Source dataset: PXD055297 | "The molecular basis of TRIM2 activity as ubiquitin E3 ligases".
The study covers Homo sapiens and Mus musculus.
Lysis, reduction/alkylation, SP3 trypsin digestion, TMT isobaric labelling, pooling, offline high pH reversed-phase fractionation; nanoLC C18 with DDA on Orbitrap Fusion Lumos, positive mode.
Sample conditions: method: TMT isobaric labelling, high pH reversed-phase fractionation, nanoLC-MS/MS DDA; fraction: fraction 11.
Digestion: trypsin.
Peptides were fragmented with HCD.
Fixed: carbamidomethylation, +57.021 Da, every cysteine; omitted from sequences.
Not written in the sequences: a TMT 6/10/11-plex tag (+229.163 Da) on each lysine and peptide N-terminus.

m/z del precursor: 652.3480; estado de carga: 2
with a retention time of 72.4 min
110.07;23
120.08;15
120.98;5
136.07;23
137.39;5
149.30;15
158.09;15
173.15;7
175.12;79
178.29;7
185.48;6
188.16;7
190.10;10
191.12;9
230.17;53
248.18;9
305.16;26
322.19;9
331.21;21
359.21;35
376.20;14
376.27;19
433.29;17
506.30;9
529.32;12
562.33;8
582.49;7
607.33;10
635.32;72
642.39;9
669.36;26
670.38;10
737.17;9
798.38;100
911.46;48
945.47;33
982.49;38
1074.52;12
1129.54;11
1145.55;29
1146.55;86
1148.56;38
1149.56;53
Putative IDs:
1. EFEYIAFR, 99%
Share of listed intensity explained: 59% | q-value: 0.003 | Measured neutral mass: 1302.681 Da | Peptide ends: one end was not made by the enzyme
Fragment assignments: 120.08: imm F, 136.07: imm Y, 158.09: y1-NH3, 175.12: y1, 230.17: cleaved tag, 305.16: y2-NH3, 322.19: y2, 331.21: a1, 359.21: b1, 376.20: y3-NH3, 607.33: a3, 635.32: b3, 669.36: y5, 798.38: b4, 911.46: b5, 945.47: y7, 982.49: b6